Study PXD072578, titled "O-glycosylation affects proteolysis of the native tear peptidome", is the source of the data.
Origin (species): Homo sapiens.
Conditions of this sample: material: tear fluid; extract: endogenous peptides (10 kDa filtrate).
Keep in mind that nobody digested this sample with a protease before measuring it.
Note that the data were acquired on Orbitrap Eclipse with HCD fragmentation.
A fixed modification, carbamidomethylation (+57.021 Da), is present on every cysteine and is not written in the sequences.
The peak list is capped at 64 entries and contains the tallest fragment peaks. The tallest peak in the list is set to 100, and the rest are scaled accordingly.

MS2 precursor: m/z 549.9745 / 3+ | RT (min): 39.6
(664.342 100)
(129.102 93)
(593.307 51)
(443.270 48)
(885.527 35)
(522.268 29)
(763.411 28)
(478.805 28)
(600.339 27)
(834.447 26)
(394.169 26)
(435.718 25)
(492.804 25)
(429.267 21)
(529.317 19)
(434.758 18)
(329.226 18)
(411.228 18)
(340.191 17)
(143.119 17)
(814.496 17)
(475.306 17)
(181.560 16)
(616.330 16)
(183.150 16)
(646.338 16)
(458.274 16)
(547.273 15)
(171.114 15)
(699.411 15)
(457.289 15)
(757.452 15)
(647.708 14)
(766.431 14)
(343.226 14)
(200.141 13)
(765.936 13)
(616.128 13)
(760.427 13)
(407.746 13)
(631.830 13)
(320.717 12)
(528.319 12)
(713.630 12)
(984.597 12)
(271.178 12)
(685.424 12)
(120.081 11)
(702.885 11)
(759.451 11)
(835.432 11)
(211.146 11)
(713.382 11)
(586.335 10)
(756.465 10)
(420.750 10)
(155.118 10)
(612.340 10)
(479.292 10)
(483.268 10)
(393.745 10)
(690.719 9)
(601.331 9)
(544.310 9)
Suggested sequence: KFKAPLEAVAAKM[Oxidation]EV
P(correct): 99%
Modified residues: oxidation on M13; Intensity explained: 60%; Cleavages seen: 10 of 14; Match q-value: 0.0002; Organism: Homo sapiens; Neutral mass: 1646.902 Da; Order not fixed by the main ion series: F2-A4, P5-L6, M13-E14
Peak identities: y6 (664.342); y5 (593.307); b8++ (443.270); b8 (885.527); y4 (522.268); y7 (763.411); y6-CH4SO (600.339); y8 (834.447); y3 (394.169); b9++ (492.804); b8-NH3++ (434.758); int. APLE (411.228); int. PLE (340.191); int. AV-CO (143.119); b7 (814.496); b4 (475.306); int. PL-CO (183.150); y6-H2O (646.338); b4-NH3 (458.274); int. AV (171.114); y7-CH4SO (699.411); b4-H2O (457.289); b14++ M+1 (766.431); b6++ (343.226); int. KA (200.141); b14++ (765.936); y14++ (760.427); b7++ (407.746); b10++ (528.319); b9 (984.597); int. AAK (271.178); immonium F (120.081); int. PL (211.146); parent-NH3+++ (544.310)